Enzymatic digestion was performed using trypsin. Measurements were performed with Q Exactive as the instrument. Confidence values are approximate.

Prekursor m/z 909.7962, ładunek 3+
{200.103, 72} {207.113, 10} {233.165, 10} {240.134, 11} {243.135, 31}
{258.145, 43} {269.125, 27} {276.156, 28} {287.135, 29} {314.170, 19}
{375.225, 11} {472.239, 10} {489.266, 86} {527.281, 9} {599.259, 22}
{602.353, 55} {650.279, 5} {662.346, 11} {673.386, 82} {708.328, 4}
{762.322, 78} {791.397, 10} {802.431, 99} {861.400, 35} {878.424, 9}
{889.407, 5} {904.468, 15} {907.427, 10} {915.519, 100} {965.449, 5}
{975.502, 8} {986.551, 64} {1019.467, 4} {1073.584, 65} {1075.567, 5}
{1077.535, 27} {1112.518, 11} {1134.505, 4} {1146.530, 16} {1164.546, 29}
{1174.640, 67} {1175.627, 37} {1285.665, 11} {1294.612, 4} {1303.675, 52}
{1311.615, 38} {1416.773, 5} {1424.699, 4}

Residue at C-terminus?
K (lysine).

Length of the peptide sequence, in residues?
Peptide length = 25 residues.

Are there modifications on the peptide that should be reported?
Modifications to report: none.

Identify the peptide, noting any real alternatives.
AQSYAEKEGLSFIETSALEALNVEK
Match confidence: confident

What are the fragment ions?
[(915.519, "y8"), (802.431, "y7"), (489.266, "y4"), (673.386, "y6"), (200.103, "b2"), (1174.640, "y11"), (1073.584, "y10"), (986.551, "y9"), (602.353, "y5"), (1303.675, "y12"), (258.145, "y2-H2O"), (1311.615, "b12"), (243.135, "int. IE"), (1164.546, "b11"), (287.135, "b3"), (276.156, "y2"), (1077.535, "b10"), (269.125, "b3-H2O"), (314.170, "int. ALE"), (1146.530, "b11-H2O"), (375.225, "y3"), (1285.665, "y12-H2O"), (907.427, "b8"), (472.239, "y4-NH3"), (975.502, "y18++"), (1416.773, "y13"), (650.279, "b6"), (889.407, "b8-H2O"), (1294.612, "b12-NH3"), (1424.699, "b13")]